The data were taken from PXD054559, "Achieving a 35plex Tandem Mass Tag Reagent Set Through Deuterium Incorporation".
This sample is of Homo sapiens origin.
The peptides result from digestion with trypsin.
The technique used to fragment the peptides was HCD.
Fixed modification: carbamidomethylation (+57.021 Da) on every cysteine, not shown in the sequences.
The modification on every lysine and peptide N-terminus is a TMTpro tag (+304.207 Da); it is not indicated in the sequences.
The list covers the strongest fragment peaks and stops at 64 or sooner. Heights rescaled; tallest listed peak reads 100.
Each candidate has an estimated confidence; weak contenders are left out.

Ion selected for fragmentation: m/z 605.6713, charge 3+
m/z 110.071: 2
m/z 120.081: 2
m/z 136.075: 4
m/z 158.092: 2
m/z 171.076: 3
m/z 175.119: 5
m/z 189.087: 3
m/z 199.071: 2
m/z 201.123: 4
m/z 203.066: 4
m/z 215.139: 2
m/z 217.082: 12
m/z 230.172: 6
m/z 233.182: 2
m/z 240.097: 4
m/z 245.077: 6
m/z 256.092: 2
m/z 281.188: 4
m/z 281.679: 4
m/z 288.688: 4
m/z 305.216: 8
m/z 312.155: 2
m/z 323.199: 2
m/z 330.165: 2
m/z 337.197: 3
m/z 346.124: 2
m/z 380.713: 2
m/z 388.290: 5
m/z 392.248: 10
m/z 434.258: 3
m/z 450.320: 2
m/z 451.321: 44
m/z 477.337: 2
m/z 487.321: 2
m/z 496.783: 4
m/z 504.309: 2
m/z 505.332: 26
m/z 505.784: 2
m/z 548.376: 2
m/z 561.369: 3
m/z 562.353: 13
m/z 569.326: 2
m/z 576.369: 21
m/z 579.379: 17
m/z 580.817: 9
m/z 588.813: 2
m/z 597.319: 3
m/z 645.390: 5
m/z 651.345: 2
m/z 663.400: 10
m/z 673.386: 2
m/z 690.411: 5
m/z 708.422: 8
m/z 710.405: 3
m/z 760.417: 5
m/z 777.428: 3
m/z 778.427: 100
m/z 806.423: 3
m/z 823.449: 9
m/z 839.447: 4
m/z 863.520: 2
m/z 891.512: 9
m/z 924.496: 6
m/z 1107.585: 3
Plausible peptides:
#1 SLASDITDEQK: 99%
Elemental formula: C65[13C]14H133N15[15N]4O28
Theoretical neutral mass: 1813.9919 Da
Error: +0.1 ppm
Species: Homo sapiens
Observed mass: 1813.992 Da
Residues the ladder does not order: none
Peak assignments: internal TD-28 (189.087), internal TD-18 (199.071), internal SD (203.066), internal IT (215.139), internal TD (217.082), internal DE (245.077), y2-17^2+ (281.679), whole tag (305.216), internal DIT-18 (312.155), internal DIT (330.165), internal TDE (346.124), b1 (392.248), y1 (451.321), a2 (477.337), b2-18 (487.321), b2 (505.332), a3 (548.376), y2-18 (561.369), y2-17 (562.353), b3 (576.369), y2 (579.379), b4-18 (645.390), b4 (663.400), y3-18 (690.411), y3 (708.422), b5-18 (760.417), b5 (778.427), y4-17 (806.423), y4 (823.449), a6 (863.520), b6 (891.512), y5 (924.496), b8 (1107.585)